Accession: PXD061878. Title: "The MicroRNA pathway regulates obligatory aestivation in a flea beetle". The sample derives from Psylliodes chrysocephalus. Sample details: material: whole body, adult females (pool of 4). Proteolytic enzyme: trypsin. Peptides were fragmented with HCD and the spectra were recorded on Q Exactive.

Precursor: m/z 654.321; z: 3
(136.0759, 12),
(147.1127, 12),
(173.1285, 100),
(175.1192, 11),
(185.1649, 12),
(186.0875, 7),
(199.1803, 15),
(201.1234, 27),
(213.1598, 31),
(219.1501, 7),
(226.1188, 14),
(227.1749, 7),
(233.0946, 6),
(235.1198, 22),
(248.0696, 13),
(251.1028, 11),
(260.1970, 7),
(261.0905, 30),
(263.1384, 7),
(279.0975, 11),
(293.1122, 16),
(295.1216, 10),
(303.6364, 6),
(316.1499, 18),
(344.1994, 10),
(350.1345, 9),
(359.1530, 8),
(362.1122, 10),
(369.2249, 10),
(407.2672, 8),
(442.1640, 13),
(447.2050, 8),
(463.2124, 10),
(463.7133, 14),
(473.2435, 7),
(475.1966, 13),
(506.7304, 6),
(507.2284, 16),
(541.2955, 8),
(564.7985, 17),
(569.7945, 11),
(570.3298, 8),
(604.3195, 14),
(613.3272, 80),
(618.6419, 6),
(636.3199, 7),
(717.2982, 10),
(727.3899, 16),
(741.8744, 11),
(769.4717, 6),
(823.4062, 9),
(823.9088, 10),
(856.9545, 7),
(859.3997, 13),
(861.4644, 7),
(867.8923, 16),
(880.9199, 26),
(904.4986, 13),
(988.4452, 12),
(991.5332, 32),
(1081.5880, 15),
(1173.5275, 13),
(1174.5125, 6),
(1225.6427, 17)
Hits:
#1 TVDYAADPHSGFNAIVQR: highly likely
PTMs: none; Calculated monoisotopic mass: 1959.9439 Da; Explained intensity: 53%; Bond coverage: 8 of 17; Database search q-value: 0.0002; Source protein: Uncharacterized protein (PSYICH_LOCUS12783, A0A9P0D669); Species: Psylliodes chrysocephalus; Neutral mass: 1959.941 Da; Order not shown by the fragments: T1-V2, A5-D7, G11-Q17
Peak assignments:
175.1192: y1
904.4986: y8
991.5332: y9
564.7985: y10^2
1225.6427: y11
613.3272: y11^2
741.8744: y14^2
823.4062: y15^2
880.9199: y16^2
201.1234: b2
316.1499: b3
604.3195: y11-H2O^2
173.1285: a2
185.1649: int(IV-CO)
186.0875: int(NA)
213.1598: int(IV)
235.1198: int(PH)
251.1028: int(DY-CO)
279.0975: int(DY)
350.1345: int(DYA)
136.0759: imm Y
823.9088: y15^2 M+1